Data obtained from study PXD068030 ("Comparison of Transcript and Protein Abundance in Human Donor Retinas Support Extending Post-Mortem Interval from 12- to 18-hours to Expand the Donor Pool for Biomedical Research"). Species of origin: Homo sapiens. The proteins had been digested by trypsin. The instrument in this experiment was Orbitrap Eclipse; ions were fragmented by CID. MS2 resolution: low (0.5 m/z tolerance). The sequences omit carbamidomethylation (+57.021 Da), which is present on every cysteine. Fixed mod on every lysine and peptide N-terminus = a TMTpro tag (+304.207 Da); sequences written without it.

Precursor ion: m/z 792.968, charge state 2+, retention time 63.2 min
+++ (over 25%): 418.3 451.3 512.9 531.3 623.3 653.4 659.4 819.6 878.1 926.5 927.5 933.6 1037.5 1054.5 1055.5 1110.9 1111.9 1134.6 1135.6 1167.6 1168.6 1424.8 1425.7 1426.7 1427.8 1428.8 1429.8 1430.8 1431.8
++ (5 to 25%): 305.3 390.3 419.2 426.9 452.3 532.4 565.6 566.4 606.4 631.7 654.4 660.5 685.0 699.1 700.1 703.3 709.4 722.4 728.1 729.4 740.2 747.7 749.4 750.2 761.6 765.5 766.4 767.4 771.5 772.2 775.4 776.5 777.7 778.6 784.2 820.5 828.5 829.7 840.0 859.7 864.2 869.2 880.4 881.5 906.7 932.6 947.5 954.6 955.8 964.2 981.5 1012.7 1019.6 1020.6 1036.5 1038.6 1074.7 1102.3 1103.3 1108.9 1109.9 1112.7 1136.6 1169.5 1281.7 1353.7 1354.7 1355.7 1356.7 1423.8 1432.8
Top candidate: LIQCLSDK
Certainty: very high, 99%
Mods: only the fixed ones
Monoisotopic mass: 1583.9202 Da
Intensity explained: 43%
Bond coverage: 7 of 7
Neutral mass: 1583.921 Da
Cleavage: one end was not made by the enzyme
Annotated peaks: 390.3 = a1, 418.3 = b1, 419.2 = b1 iso1, 451.3 = y1, 452.3 = y1 iso1, 531.3 = b2, 532.4 = b2 iso1, 566.4 = y2, 653.4 = y3, 654.4 = y3 iso1, 659.4 = b3, 660.5 = b3 iso1, 749.4 = y4-NH3, 766.4 = y4, 784.2 = p-H2O^2, 819.6 = b4, 820.5 = b4 iso1, 926.5 = y5, 927.5 = y5 iso1, 932.6 = b5, 1019.6 = b6, 1020.6 = b6 iso1, 1036.5 = y6-H2O, 1037.5 = y6-NH3, 1038.6 = y6-NH3 iso1, 1054.5 = y6, 1055.5 = y6 iso1, 1134.6 = b7, 1135.6 = b7 iso1, 1167.6 = y7, 1168.6 = y7 iso1